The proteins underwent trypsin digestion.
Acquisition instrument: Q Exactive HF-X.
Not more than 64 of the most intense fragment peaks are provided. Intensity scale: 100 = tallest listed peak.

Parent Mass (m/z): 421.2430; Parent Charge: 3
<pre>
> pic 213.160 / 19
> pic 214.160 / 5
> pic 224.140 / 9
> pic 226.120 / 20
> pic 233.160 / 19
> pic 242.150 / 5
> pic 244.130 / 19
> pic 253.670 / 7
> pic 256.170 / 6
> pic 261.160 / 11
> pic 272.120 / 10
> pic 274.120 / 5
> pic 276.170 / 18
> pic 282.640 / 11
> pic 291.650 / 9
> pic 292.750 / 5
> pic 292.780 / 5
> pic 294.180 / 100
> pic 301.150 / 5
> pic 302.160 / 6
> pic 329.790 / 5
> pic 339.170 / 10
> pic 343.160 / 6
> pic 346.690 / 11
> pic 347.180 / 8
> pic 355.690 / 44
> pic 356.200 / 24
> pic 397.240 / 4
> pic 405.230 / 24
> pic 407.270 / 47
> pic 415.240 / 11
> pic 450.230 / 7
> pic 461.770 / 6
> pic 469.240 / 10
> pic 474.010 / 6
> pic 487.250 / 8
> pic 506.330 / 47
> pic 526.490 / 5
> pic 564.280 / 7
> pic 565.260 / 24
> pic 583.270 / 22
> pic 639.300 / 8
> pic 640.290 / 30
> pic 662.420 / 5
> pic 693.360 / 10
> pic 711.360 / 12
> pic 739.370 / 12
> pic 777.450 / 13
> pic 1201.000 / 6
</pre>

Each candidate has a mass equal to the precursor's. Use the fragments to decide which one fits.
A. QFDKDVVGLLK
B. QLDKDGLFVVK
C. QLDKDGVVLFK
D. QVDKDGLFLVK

C

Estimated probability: 0.99
Peaks accounted for: 294.180: y2; 407.270: y3; 506.330: y4; 253.670: y4++; 662.420: y6; 777.450: y7; 242.150: b2; 276.170: y2-H2O; 224.140: b2-H2O; 339.170: b3-H2O; 583.270: b5-NH3; 291.650: b5-H2O++; 639.300: b6-H2O; 640.290: b6-NH3; 739.370: b7-NH3; 415.240: precursor-H2O+++; 213.160: internal VL; 244.130: internal DK; 261.160: internal LF; 301.150: internal KDG